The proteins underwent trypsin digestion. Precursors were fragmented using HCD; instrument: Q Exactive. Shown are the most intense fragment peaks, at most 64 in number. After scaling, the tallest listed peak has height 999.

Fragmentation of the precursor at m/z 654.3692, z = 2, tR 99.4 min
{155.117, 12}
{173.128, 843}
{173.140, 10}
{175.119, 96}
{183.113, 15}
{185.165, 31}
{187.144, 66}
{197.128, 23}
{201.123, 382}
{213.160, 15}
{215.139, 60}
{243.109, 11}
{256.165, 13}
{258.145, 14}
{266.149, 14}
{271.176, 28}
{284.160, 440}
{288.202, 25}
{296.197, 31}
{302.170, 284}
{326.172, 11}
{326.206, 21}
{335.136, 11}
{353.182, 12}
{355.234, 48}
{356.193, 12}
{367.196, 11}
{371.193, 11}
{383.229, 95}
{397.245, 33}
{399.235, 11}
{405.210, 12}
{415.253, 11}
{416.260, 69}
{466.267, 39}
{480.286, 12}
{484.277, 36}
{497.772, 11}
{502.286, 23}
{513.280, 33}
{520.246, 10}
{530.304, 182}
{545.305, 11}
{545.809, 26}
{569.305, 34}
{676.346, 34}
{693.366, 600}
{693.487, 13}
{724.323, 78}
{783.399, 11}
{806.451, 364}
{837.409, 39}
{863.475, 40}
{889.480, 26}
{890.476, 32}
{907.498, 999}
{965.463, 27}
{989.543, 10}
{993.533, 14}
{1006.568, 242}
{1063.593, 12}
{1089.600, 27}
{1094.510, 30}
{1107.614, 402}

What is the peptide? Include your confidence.
  SITVTLYNGAIR, 0.99

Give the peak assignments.
- 907.50: y8
- 173.13: a2
- 693.37: y6
- 284.16: b3-H2O
- 1107.61: y10
- 201.12: b2
- 806.45: y7
- 302.17: b3
- 1006.57: y9
- 530.30: y5
- 175.12: y1
- 383.23: b4-H2O
- 416.26: y4
- 187.14: int. IT-CO
- 215.14: int. IT
- 484.28: b5-H2O
- 676.35: y6-NH3
- 513.28: y5-NH3
- 890.48: y8-NH3
- 271.18: y2-NH3
- 1089.60: y10-H2O
- 889.48: y8-H2O
- 288.20: y2
- 502.29: b5
- 197.13: int. IT-H2O
- 183.11: b2-H2O
- 356.19: int. NGAI
- 399.24: y4-NH3
- 415.25: int. ITVT
- 545.31: y10-H2O²⁺
- 335.14: int. YNG
- 243.11: int. NGA
- 989.54: y9-NH3

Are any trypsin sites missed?
It has none.

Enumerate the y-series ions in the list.
y1, y2, y4, y5, y6, y7, y8, y9 and y10.